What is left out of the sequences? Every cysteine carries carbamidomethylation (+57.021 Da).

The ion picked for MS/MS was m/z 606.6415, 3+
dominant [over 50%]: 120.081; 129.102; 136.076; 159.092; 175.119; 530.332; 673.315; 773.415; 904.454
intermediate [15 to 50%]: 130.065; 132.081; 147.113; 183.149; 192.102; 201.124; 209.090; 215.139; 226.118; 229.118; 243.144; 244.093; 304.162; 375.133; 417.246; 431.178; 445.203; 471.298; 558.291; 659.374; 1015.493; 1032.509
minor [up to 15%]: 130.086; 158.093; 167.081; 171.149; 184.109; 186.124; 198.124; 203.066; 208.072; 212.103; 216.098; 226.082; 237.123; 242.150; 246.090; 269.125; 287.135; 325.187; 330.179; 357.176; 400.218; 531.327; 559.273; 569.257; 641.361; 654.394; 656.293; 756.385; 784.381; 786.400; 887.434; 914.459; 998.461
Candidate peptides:
1. NKSDLDIQMNEILER [99%]
Formula: C75H128N22O28S; Precursor error: +2.1 ppm; Source protein: DNA-directed RNA polymerase subunit beta' (rpoC, Q73JJ8); Location: 1384-1398; Organism: Treponema denticola; Order taken from the database: N1-K2
Marked peaks: {"158.093": "y1-NH3", "175.119": "y1", "201.124": "int(DL-CO)", "203.066": "int(SD)", "216.098": "int(NE-CO)", "226.082": "int(NE-H2O)", "226.118": "b2-NH3", "229.118": "int(DL)", "242.150": "int(IQ)", "243.144": "b2", "244.093": "int(NE)", "246.090": "int(MN)", "287.135": "y2-NH3", "304.162": "y2", "330.179": "b3", "357.176": "int(DIQ)", "375.133": "int(MNE)", "400.218": "y3-NH3", "417.246": "y3", "431.178": "int(SDLD)", "445.203": "b4", "530.332": "y4", "558.291": "b5", "641.361": "y5-H2O", "656.293": "b6-NH3", "659.374": "y5", "673.315": "b6", "756.385": "y6-NH3", "773.415": "y6", "786.400": "b7", "887.434": "y7-NH3", "904.454": "y7", "914.459": "b8", "1015.493": "y8-NH3", "1032.509": "y8"}

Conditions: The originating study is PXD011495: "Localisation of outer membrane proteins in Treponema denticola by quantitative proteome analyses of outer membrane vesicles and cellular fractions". The sample originates from Treponema denticola ATCC 35405. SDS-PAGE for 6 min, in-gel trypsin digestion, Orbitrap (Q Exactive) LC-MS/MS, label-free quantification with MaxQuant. Recorded for this sample: strain: ATCC 35405. Digestion was done with trypsin. Which instrument? Q Exactive.